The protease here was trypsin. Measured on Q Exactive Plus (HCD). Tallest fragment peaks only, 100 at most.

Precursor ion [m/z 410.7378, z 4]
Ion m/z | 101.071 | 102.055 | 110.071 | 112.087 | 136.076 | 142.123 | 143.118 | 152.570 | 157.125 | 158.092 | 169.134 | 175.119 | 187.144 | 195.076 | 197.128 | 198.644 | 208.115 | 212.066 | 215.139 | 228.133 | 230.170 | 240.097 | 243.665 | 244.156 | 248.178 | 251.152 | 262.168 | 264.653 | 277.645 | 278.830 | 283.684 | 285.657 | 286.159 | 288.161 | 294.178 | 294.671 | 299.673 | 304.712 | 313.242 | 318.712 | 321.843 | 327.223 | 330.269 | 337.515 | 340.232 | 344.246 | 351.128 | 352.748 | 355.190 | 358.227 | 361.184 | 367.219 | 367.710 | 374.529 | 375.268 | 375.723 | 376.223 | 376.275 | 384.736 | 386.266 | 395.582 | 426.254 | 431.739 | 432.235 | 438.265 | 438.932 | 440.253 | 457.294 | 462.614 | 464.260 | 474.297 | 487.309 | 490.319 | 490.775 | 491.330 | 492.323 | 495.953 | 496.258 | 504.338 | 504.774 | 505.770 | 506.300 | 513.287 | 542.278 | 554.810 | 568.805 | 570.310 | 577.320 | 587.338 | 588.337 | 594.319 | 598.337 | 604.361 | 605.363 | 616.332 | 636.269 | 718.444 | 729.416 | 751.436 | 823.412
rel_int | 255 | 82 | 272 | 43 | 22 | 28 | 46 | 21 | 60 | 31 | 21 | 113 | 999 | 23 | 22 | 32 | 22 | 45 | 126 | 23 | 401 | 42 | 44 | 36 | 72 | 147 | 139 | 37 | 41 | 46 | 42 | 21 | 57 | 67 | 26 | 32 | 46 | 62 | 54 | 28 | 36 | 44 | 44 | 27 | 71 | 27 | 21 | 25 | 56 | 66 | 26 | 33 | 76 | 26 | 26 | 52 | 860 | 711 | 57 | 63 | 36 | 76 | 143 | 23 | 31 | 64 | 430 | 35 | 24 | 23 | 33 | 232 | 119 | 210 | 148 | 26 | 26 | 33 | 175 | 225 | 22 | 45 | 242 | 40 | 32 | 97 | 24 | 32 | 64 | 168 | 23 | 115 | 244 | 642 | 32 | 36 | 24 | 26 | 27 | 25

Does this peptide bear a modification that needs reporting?
Yes, the peptide bears a TMT 6/10/11-plex tag on the N-terminus and a TMT 6/10/11-plex tag on K9.

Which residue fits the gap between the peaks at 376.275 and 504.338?
Observed difference: 128.063. Matching residue: glutamine (Q). Residue mass: 128.059.

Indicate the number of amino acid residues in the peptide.
It has 9 residues.

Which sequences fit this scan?
(+229.16)-RHLDQEQQK(+229.16)
Chance of being right: 99%

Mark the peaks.
| m/z | ion |
|---|---|
| 376.275 | y1 |
| 504.338 | y2 |
| 386.266 | b1 |
| 262.168 | b2++ |
| 318.712 | b3++ |
| 751.436 | b4 |
| 376.223 | b4++ |
| 251.152 | b4+++ |
| 440.253 | b5++ |
| 504.774 | b6++ |
| 568.805 | b7++ |
| 487.309 | y2-NH3 |
| 244.156 | y2-NH3++ |
| 506.300 | b2-NH3 |
| 367.219 | b4-H2O++ |
| 367.710 | b4-NH3++ |
| 431.739 | b5-NH3++ |
| 496.258 | b6-NH3++ |
| 101.071 | Imm-Q |
| 102.055 | Imm-E |
| 110.071 | Imm-H |
| 112.087 | Imm-R-NH3 |
| 230.170 | tag ion |

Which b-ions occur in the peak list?
b1, b2, b3, b4, b5, b6 and b7.